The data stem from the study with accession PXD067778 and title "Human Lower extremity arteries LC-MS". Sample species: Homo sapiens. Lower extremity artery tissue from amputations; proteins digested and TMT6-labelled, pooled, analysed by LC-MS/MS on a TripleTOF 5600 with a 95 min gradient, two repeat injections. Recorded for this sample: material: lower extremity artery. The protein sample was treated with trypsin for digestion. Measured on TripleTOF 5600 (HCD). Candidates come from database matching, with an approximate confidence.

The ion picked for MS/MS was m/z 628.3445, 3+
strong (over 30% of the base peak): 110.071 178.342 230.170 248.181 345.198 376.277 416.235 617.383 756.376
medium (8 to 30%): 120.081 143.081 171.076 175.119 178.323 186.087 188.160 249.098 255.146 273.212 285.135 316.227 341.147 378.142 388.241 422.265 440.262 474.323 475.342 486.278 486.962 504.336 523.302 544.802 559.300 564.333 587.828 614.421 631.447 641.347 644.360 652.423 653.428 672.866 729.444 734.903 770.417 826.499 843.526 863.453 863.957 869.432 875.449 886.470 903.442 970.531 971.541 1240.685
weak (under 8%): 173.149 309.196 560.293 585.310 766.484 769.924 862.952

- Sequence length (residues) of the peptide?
  Residues: 12.

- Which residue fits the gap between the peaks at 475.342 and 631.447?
  The gap is 156.105, which matches arginine (R), residue mass 156.101.

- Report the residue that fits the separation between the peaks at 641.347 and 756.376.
  With a residue mass of 115.027, aspartate (D) matches the gap of 115.029.

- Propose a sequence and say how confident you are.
  (+229.16)-DAPQDFHPDRVK(+229.16)
ID confidence: 0.99
Other possibilities: nothing close

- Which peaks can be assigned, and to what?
  110.071 [H immonium], 120.081 [F immonium], 230.170 [tag ion], 316.227 [y3++], 341.147 [internal PQD], 345.198 [b1+], 376.277 [y1+], 388.241 [a2+], 416.235 [b2+], 422.265 [y5++], 475.342 [y2+], 564.333 [y7++], 614.421 [y3-NH3+], 631.447 [y3+], 641.347 [b4+], 729.444 [y4-NH3+], 756.376 [b5+], 769.924 [y11++], 826.499 [y5-NH3+], 843.526 [y5+], 875.449 [a6+], 903.442 [b6+]

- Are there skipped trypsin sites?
  The enzyme failed to cut after R10, giving a count of 1.

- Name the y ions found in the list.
  y1, y2, y3, y5, y7 and y11.